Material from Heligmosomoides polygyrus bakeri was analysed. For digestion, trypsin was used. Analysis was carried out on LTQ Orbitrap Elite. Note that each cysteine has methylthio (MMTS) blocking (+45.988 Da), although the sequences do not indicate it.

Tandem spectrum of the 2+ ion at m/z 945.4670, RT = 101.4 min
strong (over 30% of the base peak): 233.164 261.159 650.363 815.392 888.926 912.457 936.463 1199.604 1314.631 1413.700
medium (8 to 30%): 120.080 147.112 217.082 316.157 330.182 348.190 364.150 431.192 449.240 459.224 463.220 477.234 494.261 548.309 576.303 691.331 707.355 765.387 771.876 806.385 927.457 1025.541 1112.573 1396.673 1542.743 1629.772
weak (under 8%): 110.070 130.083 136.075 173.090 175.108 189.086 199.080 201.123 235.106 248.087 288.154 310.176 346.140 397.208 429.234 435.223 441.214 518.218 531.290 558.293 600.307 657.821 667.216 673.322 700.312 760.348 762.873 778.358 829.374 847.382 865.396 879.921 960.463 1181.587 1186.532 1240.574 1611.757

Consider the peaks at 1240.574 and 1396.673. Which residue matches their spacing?
They sit 156.099 apart, and that matches arginine (R) (residue mass 156.101).

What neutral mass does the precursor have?
Take the m/z, subtract 1.00728, multiply what remains by 2, and you get 1888.919 Da.

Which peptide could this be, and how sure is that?
LFSEVDSSLFDRPSYK
Confidence in the match: firm
Not ruled out: n/a

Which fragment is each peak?
120.08: immonium F, 136.08: immonium Y, 147.11: y1, 189.09: internal SE-CO, 201.12: internal SL, 217.08: internal SE, 233.16: a2, 235.11: internal FS, 261.16: b2, 288.15: internal SSL, 310.18: y2, 330.18: b3-H2O, 346.14: internal FSE-H2O, 348.19: b3, 364.15: internal FSE, 397.21: y3, 435.22: internal SSLF, 449.24: a4, 459.22: b4-H2O, 463.22: internal FSEV, 477.23: b4, 494.26: y4, 548.31: a5, 558.29: b5-H2O, 576.30: b5, 600.31: y10²⁺, 650.36: y5, 657.82: y11²⁺, 673.32: b6-H2O, 691.33: b6, 707.36: y12²⁺, 760.35: b7-H2O, 762.87: y13-H2O²⁺, 765.39: y6, 771.88: y13²⁺, 778.36: b7, 806.39: y14-H2O²⁺, 815.39: y14²⁺, 847.38: b8-H2O, 865.40: b8, 879.92: y15-H2O²⁺, 888.93: y15²⁺, 912.46: y7, 936.46: parent-H2O²⁺, 960.46: b9-H2O, 1025.54: y8, 1112.57: y9, 1181.59: y10-H2O, 1199.60: y10, 1240.57: b11, 1314.63: y11, 1396.67: b12, 1413.70: y12, 1542.74: y13, 1611.76: y14-H2O, 1629.77: y14

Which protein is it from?
Endoribonuclease (HPBE_LOCUS12292, A0A183FVF8), residues 69 to 84.

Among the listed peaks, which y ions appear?
y1, y2, y3, y4, y5, y6, y7, y8, y9, y10, y11, y12, y13, y14 and y15.

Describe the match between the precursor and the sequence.
Expected m/z 945.4676; deviation -0.7 ppm.

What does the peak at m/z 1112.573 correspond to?
The peak at m/z 1112.573 belongs to y9, i.e. the last 9 residues (SLFDRPSYK), charge 1+.